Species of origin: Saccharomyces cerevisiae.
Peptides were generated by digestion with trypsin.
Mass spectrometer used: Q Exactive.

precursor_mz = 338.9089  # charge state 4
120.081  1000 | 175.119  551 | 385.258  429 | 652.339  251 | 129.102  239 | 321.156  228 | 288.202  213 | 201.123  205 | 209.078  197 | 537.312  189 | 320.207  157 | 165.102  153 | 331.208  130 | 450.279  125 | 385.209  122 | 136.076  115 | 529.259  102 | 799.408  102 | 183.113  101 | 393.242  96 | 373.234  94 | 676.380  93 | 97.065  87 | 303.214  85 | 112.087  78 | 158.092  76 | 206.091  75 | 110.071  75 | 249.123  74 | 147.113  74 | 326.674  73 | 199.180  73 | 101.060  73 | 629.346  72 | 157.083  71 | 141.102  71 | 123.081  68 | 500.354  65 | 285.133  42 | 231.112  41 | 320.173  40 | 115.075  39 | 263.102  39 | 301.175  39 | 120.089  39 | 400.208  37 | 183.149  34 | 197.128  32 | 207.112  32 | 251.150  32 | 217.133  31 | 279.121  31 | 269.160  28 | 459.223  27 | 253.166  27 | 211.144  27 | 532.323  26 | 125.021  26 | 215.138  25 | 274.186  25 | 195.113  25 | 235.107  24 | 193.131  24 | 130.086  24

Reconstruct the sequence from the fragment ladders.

Precursor m/z = 338.9089, charge = 4+, neutral mass = 1351.606 Da.

Stepping through the y ions from the C-terminus, beginning from water plus a proton (19.018):
y1 175.119: +156.101 = R
y2 303.214: +128.095 = K
y3 450.279: +147.065 = F
y4 537.312: +87.033 = S
y5 652.339: +115.027 = D
y6 799.408: +147.069 = F
MH+ - last y ion: 553.21 = a gap (residues unknown)

So far the sequence reads [gap 553.21]FDSFKR, with masses in place of the unread parts.

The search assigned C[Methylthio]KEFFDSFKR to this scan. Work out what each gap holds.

553.21: C[Methylthio]KEF, 553.203 by calculation
Peptide mass: 1351.605 Da (calculated).

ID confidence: 0.99
Labelled peaks:
y1 +R 175.119
y2 +K 303.214
y3 +F 450.279
y4 +S 537.312
y4(2+) 269.160
y5 +D 652.339
y5(2+) 326.674
y6 +F 799.408
y6(2+) 400.208
y1-NH3 158.092
y3-NH3(2+) 217.133
y8-H2O(2+) 529.259
imm R-NH3 112.087
imm F 120.081